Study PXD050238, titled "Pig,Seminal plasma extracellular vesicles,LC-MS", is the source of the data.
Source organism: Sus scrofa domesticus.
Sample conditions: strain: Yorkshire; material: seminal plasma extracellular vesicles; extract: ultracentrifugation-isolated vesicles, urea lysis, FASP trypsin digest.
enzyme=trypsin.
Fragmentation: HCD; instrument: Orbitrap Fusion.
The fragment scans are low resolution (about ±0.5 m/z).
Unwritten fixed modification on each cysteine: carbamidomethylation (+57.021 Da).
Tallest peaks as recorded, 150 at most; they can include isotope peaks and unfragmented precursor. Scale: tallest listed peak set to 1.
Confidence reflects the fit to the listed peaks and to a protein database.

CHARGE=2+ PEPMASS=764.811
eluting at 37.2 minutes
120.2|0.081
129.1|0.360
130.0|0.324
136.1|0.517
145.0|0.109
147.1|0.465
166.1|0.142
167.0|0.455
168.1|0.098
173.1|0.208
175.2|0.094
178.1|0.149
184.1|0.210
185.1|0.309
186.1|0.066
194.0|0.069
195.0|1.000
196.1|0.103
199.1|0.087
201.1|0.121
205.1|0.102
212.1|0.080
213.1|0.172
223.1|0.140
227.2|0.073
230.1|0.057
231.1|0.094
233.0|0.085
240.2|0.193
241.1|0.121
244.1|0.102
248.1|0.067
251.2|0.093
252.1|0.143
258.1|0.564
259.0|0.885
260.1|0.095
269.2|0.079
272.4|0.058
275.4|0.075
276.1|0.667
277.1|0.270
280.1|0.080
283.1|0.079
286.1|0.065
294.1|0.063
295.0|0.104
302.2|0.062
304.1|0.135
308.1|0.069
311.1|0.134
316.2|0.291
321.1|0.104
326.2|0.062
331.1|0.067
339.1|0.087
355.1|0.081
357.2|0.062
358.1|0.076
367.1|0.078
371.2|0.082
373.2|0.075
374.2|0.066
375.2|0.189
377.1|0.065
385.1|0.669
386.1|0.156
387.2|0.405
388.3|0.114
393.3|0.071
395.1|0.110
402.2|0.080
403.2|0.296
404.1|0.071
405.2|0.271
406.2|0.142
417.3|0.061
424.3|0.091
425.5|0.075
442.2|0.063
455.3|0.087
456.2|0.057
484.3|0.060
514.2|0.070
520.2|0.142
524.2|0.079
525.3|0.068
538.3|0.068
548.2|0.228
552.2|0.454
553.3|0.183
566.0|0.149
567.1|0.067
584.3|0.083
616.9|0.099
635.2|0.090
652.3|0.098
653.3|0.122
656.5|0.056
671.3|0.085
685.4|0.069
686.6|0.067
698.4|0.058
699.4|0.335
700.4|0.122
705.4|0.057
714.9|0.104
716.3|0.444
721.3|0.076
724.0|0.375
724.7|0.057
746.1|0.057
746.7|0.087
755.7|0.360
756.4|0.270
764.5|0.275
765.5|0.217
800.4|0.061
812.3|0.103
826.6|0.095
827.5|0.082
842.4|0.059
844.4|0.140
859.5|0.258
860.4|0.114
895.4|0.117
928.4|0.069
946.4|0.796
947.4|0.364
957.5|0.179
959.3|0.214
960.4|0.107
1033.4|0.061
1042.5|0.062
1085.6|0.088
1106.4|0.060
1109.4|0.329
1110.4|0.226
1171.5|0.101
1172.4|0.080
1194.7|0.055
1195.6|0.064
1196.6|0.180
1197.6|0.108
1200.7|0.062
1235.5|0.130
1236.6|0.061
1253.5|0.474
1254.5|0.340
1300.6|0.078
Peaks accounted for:
| m/z | ion |
|---|---|
| 147.1 | y1 |
| 405.2 | y3 |
| 552.2 | y4 |
| 699.4 | y5 |
| 859.5 | y6 |
| 946.4 | y7 |
| 1109.4 | y8 |
| 1196.6 | y9 |
| 1253.5 | y10 |
| 129.1 | y1-H2O |
| 387.2 | y3-H2O |
| 928.4 | y7-H2O |
| 258.1 | b2-H2O |
| 259.0 | b2-NH3 |
| 316.2 | b3-NH3 |
| 402.2 | b4-H2O |
| 403.2 | b4-NH3 |
| 652.3 | b6-H2O |
| 653.3 | b6-NH3 |
| 812.3 | b7-H2O |
| 959.3 | b8-H2O |
| 1106.4 | b9-H2O |
| 248.1 | a2 |
| 276.1 | y2 or b2 |
| 1235.5 | y10-H2O or b10-H2O |
| 755.7 | p-H2O 2+ |
| 120.2 | imm F |
| 136.1 | imm Y |
| 388.3 | y3-H2O isotope |
| 404.1 | b4-NH3 isotope |
| 553.3 | y4 isotope |
| 700.4 | y5 isotope |
| 860.4 | y6 isotope |
| 947.4 | y7 isotope |
| 1110.4 | y8 isotope |
| 1197.6 | y9 isotope |
| 1254.5 | y10 isotope |
Best candidate: QM(ox)GSYSCFFEEK
Confidence in the match: confident, 99%
Close rivals: none
Calculated monoisotopic mass: 1527.6010 Da | Explained intensity: 43% | Bond coverage: 9 of 11 | Precursor neutral mass: 1527.607 Da | Residues whose order the peaks leave open: Q1-M2